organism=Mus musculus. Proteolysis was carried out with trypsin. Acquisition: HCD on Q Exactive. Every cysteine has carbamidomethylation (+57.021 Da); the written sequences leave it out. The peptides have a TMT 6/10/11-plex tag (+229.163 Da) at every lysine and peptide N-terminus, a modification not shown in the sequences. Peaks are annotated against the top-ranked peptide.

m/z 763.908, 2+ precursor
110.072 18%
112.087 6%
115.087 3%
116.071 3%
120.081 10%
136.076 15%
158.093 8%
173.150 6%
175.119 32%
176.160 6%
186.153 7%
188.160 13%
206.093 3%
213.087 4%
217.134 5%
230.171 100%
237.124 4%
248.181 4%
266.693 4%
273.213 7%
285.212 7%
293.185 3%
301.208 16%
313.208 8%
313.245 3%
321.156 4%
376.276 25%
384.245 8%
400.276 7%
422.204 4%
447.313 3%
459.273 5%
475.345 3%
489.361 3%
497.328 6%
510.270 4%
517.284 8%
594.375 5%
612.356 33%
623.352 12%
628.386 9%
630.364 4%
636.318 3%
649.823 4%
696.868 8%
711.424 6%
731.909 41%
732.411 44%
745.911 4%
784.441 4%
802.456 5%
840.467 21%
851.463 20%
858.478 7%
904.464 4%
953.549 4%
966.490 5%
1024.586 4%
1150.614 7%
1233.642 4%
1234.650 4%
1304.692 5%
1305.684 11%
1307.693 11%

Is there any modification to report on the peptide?
Yes; oxidation on M1.

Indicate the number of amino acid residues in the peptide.
It contains 11 residues.

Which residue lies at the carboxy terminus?
The residue is arginine (R).

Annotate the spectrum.
175.119: y1 +R, 510.270: y4 +ATY, 623.352: y5 +I, 851.463: y7 +VE, 966.490: y8 +D, 1150.614: y10 +AL, 904.464: b6, 158.093: y1-NH3, 321.156: y2-NH3, 422.204: y3-NH3, 384.245: b2-CH4SO, 497.328: b3-CH4SO, 612.356: b4-CH4SO, 711.424: b5-CH4SO, 840.467: b6-CH4SO, 953.549: b7-CH4SO, 1024.586: b8-CH4SO, 731.909: parent-CH4SO++, 112.087: R-NH3 immonium, 136.076: Y immonium, 230.171: intact tag, 732.411: parent-CH4SO++ iso1

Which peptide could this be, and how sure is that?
{"M(ox)ALDVEIATYR": "high, 99%"}